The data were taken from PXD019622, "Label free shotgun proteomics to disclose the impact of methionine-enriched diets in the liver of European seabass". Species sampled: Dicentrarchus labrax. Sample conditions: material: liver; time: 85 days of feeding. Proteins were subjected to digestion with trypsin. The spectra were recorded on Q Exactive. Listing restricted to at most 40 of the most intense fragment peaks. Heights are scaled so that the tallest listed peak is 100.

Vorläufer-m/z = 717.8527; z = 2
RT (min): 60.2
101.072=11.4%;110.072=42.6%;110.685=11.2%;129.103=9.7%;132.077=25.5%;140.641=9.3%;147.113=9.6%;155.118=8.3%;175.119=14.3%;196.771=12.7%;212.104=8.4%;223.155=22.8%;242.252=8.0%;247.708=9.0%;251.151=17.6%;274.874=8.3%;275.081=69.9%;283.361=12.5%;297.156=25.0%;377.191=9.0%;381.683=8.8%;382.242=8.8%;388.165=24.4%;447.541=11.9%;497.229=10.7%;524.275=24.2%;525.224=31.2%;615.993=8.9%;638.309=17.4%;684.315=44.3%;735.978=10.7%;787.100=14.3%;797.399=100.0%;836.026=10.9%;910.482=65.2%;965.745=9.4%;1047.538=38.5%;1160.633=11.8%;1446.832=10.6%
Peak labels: 175.119 = y1 +R, 684.315 = y5, 797.399 = y6 +I, 910.482 = y7 +I, 1047.538 = y8 +H, 524.275 = y8 2+, 1160.633 = y9 +L, 275.081 = b2 +NC[Carbamidomethyl], 388.165 = b3 +L, 525.224 = b4 +H, 638.309 = b5 +I, 497.229 = a4, 223.155 = int(LH-CO), 251.151 = int(LH), 110.072 = immonium H
Leading candidate: NC[Carbamidomethyl]LHIITMYNR
Assignment confidence: 99%
Molecular formula: C61H99N19O17S2
Calculated monoisotopic mass: 1433.6908 Da
Precursor mass error: +0.1 ppm
Bond coverage: 6 of 10
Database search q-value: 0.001
From protein: Alpha-1,4 glucan phosphorylase (pygl, A0A8C4IMS3)
Position in protein: 617-627
Termini: one end was not made by the enzyme